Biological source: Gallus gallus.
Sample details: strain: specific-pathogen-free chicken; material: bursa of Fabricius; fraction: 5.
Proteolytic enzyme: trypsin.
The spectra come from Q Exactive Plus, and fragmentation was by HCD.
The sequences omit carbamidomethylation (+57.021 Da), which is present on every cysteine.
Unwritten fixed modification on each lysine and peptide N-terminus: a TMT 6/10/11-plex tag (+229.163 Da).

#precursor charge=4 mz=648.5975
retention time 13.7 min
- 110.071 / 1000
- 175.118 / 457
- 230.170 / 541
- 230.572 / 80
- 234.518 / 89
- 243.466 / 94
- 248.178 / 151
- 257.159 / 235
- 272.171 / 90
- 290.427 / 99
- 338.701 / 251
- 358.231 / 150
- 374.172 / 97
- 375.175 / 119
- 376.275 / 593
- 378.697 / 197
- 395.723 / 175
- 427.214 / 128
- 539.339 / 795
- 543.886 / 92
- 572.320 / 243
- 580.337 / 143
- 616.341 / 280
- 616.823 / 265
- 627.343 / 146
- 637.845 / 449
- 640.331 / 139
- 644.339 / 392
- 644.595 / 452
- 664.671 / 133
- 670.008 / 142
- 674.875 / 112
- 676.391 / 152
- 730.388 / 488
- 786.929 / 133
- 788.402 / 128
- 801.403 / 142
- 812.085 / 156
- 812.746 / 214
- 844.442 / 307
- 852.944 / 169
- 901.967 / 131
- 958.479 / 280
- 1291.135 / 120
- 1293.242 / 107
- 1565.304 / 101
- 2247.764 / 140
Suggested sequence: QVDKTEDGQLDNNHYK, 0.99
Mods: only the fixed ones; Chemical formula: C103[13C]12H182N27[15N]3O37; Monoisotopic mass: 2590.3596 Da; Bonds covered: 11 of 15; Species: Gallus gallus
Peaks accounted for:
376.275,y1
539.339,y2
676.391,y3
338.701,y3^2+
395.723,y4^2+
358.231,b1
572.320,b3
580.337,b6^2+
637.845,b7^2+
730.388,b9^2+
786.929,b10^2+
844.442,b11^2+
958.479,b13^2+
644.339,precursor-NH3^4+
110.071,imm H
230.170,tag ion
644.595,precursor-NH3^4+ M+1